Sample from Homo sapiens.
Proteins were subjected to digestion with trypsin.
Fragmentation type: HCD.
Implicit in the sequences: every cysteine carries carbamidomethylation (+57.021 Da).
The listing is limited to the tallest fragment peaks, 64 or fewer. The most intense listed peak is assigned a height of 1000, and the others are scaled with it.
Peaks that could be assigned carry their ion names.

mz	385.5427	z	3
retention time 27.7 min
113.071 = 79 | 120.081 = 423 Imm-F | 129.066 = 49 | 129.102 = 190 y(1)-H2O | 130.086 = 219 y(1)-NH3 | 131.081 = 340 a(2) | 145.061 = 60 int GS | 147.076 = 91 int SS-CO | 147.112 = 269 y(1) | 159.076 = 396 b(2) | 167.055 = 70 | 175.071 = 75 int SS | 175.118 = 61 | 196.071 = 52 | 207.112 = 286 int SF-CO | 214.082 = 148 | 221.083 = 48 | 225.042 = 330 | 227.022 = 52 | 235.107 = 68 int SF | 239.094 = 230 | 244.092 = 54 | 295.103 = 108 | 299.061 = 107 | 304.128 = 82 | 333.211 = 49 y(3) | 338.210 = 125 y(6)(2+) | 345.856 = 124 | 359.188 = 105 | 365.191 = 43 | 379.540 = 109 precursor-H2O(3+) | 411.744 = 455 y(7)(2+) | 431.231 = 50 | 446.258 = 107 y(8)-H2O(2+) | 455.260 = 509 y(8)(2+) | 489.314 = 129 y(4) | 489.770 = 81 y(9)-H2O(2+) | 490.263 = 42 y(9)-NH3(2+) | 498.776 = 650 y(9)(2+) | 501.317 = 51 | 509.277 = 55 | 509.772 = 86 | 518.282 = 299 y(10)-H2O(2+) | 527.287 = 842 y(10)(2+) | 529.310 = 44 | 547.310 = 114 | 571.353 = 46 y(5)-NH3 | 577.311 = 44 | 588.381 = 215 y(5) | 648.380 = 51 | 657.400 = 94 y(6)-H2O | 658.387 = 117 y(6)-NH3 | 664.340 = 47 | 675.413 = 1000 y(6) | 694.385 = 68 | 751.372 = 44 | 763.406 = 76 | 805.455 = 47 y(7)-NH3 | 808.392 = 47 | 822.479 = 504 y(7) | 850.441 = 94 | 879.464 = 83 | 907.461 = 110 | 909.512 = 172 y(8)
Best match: TGSSFSVRSVK (very high)
Theoretical neutral mass: 1153.6091 Da; Precursor error: -2.5 ppm; Intensity explained: 74%; Backbone bonds with an ion: 9 of 10; From protein: Acyl-coenzyme A thioesterase 8 (ACOT8, O14734); Residues: 103-113; Stretches of unproven order: S9-V10